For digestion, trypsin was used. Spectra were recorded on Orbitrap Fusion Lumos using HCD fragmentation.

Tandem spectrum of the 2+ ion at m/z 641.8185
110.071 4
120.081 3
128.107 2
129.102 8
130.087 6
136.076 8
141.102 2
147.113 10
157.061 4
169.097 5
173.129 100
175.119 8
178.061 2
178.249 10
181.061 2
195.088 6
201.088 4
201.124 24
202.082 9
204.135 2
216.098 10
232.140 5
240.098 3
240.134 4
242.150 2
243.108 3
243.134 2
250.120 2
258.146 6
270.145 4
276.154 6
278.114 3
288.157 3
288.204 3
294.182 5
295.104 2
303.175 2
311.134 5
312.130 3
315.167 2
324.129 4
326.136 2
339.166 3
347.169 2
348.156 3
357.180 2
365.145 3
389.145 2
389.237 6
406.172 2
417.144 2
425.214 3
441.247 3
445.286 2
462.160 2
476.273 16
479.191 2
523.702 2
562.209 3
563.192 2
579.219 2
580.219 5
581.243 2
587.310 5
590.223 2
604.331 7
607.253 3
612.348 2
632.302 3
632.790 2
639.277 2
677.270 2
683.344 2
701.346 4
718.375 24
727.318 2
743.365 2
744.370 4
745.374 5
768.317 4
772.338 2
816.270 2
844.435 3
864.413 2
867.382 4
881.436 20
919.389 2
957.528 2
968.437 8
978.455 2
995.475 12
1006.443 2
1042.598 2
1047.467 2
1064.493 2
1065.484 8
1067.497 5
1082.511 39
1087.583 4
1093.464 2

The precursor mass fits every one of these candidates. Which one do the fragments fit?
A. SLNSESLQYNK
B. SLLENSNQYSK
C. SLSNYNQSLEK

SLSNYNQSLEK, listed as C. Matching the b and y ions to the spectrum gives 5 for A, 3 for B and 11 for C.

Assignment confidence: confident, 99%
Annotated peaks: 129.102 (y1-H2O); 130.087 (y1-NH3); 136.076 (immonium Y); 147.113 (y1); 173.129 (a2); 201.124 (b2); 202.082 (int SN); 216.098 (int QS); 243.108 (int NQ); 243.134 (int LE); 250.120 (int NY-CO); 258.146 (y2-H2O); 270.145 (b3-H2O); 276.154 (y2); 278.114 (int NY); 288.157 (b3); 315.167 (int LSN); 365.145 (int SNY); 389.237 (y3); 406.172 (int YNQ); 476.273 (y4); 479.191 (int SNYN); 587.310 (y5-NH3); 604.331 (y5); 701.346 (y6-NH3); 718.375 (y6); 864.413 (y7-NH3); 881.436 (y7); 978.455 (y8-NH3); 995.475 (y8); 1064.493 (y9-H2O); 1065.484 (y9-NH3); 1082.511 (y9)